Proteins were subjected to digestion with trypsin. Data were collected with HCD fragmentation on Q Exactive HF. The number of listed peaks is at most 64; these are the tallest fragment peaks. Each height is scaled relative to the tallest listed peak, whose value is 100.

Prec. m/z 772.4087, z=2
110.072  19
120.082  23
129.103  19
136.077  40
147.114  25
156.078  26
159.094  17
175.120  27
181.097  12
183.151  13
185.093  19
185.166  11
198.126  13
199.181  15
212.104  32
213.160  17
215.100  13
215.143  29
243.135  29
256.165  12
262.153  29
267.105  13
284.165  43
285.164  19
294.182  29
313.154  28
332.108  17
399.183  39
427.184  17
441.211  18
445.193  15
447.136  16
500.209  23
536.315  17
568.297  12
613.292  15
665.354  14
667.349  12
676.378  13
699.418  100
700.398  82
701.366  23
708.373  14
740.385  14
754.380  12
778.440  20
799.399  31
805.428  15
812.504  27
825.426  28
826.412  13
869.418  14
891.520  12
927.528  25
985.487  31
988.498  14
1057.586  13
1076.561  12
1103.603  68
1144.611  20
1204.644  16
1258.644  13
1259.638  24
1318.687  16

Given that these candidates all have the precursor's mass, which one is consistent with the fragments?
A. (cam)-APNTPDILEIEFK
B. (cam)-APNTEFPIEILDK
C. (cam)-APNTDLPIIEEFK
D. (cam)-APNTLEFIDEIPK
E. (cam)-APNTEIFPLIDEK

Answer: A ((cam)-APNTPDILEIEFK). Matched b and y ions per candidate: 11 for A, 6 for B, 9 for C, 6 for D and 6 for E.

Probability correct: 0.90
Ion assignments: y1 +K (147.114), y2 +F (294.182), y4 +IE (536.315), y5 +E (665.354), y6 +L (778.440), y7 +I (891.520), y9 +PD (1103.603), y10 +T (1204.644), y11 +N (1318.687), y12 2+ +P (708.373), b4 (441.211), y1-H2O (129.103), a2 (198.126), immonium F (120.082)